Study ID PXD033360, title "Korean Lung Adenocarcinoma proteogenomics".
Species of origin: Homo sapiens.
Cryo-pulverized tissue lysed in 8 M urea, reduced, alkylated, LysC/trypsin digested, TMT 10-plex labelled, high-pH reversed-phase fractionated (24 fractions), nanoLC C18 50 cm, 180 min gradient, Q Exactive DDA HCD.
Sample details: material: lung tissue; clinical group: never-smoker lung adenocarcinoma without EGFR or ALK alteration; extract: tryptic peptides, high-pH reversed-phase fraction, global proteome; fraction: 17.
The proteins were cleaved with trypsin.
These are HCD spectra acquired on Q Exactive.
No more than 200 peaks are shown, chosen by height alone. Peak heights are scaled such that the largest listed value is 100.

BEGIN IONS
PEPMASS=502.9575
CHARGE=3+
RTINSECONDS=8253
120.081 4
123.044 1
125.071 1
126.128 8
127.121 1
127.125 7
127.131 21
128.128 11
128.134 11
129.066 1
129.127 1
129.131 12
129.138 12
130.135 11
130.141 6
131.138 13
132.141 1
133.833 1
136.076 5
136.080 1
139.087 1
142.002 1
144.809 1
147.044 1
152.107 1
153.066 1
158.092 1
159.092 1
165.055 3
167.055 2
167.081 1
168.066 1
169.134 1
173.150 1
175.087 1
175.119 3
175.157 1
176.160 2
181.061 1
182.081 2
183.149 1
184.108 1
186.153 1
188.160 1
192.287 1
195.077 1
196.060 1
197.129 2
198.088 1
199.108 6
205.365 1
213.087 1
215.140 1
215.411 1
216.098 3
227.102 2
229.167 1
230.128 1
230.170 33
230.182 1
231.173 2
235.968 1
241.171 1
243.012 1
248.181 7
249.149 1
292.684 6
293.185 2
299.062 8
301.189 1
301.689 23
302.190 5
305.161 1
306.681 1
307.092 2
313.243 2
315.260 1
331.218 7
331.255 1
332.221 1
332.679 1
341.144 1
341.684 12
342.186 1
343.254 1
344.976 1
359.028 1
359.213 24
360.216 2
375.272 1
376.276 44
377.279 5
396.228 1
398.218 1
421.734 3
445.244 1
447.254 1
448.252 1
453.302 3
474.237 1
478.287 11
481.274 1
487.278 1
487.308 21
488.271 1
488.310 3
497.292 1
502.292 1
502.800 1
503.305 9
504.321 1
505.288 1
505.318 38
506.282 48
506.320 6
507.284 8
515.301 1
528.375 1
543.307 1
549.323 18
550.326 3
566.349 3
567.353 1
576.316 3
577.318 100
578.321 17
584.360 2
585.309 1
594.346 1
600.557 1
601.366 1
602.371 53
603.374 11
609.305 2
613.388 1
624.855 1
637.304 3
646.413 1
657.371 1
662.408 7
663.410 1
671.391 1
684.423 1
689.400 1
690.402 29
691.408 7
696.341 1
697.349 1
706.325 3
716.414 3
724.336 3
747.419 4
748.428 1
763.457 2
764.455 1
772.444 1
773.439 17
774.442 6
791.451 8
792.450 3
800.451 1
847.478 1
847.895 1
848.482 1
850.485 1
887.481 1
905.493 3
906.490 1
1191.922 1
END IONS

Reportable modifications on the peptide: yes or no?
Yes, modified as follows: a TMT 6/10/11-plex tag on the N-terminus and a TMT 6/10/11-plex tag on K9.

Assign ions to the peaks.
376.276 is y1, 505.318 is y2, 602.371 is y3, 301.689 is y3++, 716.414 is y4, 359.213 is b1, 506.282 is b2, 577.318 is b3, 690.402 is b4, 791.451 is b5, 905.493 is b6, 487.308 is y2-H2O, 584.360 is y3-H2O, 292.684 is y3-H2O++, 488.271 is b2-H2O, 773.439 is b5-H2O, 887.481 is b6-H2O, 331.218 is a1, 478.287 is a2, 549.323 is a3, 662.408 is a4, 763.457 is a5, 197.129 is int. LT-H2O, 198.088 is int. TN-H2O, 199.108 is int. PE-CO, 215.140 is int. LT, 216.098 is int. TN, 227.102 is int. PE, 341.144 is int. NPE, 120.081 is imm F, 230.170 is cleaved tag, 126.128 is reporter, 127.121 is reporter, 127.125 is reporter, 127.131 is reporter, 128.128 is reporter, 128.134 is reporter, 129.127 is reporter, 129.131 is reporter, 129.138 is reporter, 130.135 is reporter, 130.141 is reporter, 131.138 is reporter, 132.141 is reporter M+1, 231.173 is cleaved tag M+1, 293.185 is y3-H2O++ M+1, 302.190 is y3++ M+1, 332.221 is a1 M+1, 360.216 is b1 M+1, 377.279 is y1 M+1, 488.310 is y2-H2O M+1, 506.320 is y2 M+1, 507.284 is b2 M+1, 550.326 is a3 M+1, 578.321 is b3 M+1, 603.374 is y3 M+1, 663.410 is a4 M+1, 691.408 is b4 M+1, 764.455 is a5 M+1, 774.442 is b5-H2O M+1, 792.450 is b5 M+1, 906.490 is b6 M+1

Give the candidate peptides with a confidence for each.
(+229.16)-EFALTNPEK(+229.16) (very high, 99%)

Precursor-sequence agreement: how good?
The calculated value is m/z 502.9571, and the resulting error is +0.7 ppm.

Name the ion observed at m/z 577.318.
The signal at m/z 577.318 is annotated b3: the first 3 residues (EFA), charge 1+.